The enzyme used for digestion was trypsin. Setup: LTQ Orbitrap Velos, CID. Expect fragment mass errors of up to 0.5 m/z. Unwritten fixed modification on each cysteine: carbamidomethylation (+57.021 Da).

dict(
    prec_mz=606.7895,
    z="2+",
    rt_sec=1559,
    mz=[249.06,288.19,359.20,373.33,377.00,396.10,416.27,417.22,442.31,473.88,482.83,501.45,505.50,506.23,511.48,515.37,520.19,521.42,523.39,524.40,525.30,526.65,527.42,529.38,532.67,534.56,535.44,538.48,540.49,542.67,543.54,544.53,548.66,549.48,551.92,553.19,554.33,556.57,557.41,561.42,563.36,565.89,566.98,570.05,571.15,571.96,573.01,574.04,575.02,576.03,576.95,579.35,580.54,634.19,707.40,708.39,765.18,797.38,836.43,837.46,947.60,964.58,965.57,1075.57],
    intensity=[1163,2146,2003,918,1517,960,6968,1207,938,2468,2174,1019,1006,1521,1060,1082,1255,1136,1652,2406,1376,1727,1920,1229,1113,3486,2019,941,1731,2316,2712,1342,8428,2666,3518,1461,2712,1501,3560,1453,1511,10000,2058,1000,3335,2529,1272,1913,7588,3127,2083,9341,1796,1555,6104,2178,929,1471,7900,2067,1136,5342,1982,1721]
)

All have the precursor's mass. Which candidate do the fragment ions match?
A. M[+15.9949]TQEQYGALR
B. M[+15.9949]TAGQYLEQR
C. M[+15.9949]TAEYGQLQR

Option A, M[+15.9949]TQEQYGALR. Count the b and y ions that match: 13 for A, 7 for B and 6 for C.

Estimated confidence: 0.99
Assignments: 288.19 is y2, 359.20 is y3, 416.27 is y4, 579.35 is y5, 707.40 is y6, 836.43 is y7, 964.58 is y8, 482.83 is y8 2+, 249.06 is b2, 506.23 is b4, 634.19 is b5, 797.38 is b6, 417.22 is y4 iso1, 580.54 is y5 iso1, 708.39 is y6 iso1, 837.46 is y7 iso1, 965.57 is y8 iso1